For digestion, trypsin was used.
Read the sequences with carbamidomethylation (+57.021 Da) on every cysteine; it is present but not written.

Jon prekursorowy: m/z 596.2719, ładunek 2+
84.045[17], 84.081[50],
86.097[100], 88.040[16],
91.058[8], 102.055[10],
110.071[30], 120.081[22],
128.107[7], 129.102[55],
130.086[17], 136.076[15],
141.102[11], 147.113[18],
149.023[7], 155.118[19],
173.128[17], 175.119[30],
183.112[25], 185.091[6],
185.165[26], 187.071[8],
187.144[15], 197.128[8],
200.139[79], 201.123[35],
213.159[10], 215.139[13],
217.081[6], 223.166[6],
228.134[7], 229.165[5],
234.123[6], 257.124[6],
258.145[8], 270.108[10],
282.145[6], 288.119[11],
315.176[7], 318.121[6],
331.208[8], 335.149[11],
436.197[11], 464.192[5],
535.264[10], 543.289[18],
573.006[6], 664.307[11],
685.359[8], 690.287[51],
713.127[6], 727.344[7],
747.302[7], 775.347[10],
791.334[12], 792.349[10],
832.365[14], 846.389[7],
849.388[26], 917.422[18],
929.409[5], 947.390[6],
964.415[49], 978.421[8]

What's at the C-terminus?
Arginine, R.

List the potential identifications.
ADTLTPEECR (0.99)

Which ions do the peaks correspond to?
175.119 -> y1, 335.149 -> y2, 464.192 -> y3, 690.287 -> y5, 791.334 -> y6, 187.071 -> b2, 288.119 -> b3, 318.121 -> y2-NH3, 270.108 -> b3-H2O, 84.045 -> immonium E-H2O, 86.097 -> immonium L/I, 88.040 -> immonium D, 102.055 -> immonium E

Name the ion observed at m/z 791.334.
The peak at m/z 791.334 is y6: the last 6 residues (TPEECR), charge 1+.